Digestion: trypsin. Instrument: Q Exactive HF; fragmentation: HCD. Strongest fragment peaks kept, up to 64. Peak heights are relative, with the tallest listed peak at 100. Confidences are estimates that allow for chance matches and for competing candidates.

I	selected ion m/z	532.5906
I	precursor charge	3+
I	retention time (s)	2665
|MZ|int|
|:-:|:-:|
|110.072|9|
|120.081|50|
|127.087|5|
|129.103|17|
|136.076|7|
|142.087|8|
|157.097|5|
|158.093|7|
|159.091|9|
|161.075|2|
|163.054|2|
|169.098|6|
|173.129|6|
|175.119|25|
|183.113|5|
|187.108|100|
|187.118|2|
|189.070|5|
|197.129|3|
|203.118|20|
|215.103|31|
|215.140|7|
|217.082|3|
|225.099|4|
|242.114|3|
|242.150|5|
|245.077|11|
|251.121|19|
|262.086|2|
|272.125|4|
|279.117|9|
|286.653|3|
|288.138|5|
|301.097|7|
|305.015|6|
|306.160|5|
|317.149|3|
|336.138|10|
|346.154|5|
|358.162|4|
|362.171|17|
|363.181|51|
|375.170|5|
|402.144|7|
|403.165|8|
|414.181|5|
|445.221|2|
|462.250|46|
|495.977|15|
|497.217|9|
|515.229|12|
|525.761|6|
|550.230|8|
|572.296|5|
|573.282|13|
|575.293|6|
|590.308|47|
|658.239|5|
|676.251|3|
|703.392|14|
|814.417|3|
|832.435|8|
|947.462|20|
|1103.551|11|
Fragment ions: 175.119 -> y1; 306.160 -> y2; 363.181 -> y3; 462.250 -> y4; 590.308 -> y5; 703.392 -> y6; 832.435 -> y7; 947.462 -> y8; 1103.551 -> y10; 215.103 -> b2; 362.171 -> b3; 550.230 -> b5; 158.093 -> y1-NH3; 346.154 -> y3-NH3; 445.221 -> y4-NH3; 573.282 -> y5-NH3; 814.417 -> y7-H2O; 187.108 -> a2; 129.103 -> GV-CO internal; 157.097 -> GV internal; 161.075 -> MG-CO internal; 189.070 -> MG internal; 217.082 -> DE-CO internal; 242.150 -> LQ internal; 245.077 -> DE internal; 251.121 -> FM-CO internal; 272.125 -> GVD internal; 279.117 -> FM internal; 288.138 -> MGV internal; 336.138 -> FMG internal; 358.162 -> DEL internal; 403.165 -> MGVD internal; 120.081 -> F immonium
Proposed sequence: DVFMGVDELQVGMR (99%)
Modified residues: none; Elemental formula: C68H110N18O22S2; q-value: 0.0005; Precursor neutral mass: 1594.750 Da